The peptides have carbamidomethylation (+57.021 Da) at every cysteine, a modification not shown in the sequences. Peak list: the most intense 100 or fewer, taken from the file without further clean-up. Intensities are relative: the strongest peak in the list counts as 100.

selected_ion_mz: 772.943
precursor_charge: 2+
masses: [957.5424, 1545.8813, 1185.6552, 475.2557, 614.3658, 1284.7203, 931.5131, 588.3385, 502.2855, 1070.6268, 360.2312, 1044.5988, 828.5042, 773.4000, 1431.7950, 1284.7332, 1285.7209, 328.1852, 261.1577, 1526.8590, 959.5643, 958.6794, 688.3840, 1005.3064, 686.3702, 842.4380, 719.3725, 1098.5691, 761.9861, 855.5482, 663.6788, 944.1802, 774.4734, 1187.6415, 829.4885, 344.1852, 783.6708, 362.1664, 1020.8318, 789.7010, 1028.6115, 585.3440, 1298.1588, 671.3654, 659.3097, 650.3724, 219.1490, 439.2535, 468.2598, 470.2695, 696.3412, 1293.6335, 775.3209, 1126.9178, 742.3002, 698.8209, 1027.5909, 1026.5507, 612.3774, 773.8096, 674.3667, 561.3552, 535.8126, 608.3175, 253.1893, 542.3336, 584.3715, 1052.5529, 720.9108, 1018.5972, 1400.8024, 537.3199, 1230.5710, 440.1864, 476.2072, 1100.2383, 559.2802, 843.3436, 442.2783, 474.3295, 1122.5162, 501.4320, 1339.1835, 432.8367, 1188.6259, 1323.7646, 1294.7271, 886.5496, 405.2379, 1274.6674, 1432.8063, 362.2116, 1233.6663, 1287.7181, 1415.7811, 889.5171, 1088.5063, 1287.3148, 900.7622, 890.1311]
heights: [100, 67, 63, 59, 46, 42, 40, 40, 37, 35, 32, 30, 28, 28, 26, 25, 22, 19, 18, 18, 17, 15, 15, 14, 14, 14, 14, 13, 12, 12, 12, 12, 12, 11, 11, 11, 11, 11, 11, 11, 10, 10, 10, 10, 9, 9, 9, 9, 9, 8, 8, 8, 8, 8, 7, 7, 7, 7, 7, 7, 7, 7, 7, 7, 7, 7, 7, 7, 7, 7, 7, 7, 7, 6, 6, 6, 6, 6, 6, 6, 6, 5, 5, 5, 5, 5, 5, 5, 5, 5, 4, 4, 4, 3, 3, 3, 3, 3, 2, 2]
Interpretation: IFVDIEK[hydroxyisobutyryl]LPWAK (confidence 0.90)
Formula: C76H117N15O19 | Bonds covered: 8 of 11 | Taxon: Mus musculus | Order not shown by the fragments: P9-K12
Peaks accounted for: 614.37 [y5], 828.50 [y6], 957.54 [y7], 1070.63 [y8], 535.81 [y8^2+], 1185.66 [y9], 1284.72 [y10], 1431.80 [y11], 261.16 [b2], 360.23 [b3], 475.26 [b4], 588.34 [b5], 931.51 [b7], 1044.60 [b8], 470.27 [y7-18^2+], 328.19 [internal VDI], 468.26 [internal LPWA], 1285.72 [y10 13C], 1432.81 [y11 13C]

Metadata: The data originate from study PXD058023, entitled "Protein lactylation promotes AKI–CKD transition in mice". The sample was obtained from Mus musculus. Sample conditions: material: kidney. Digestion of the proteins employed trypsin. Instrument of acquisition: timsTOF Pro. The software merged each recognised isotope cluster into one peak at charge 1.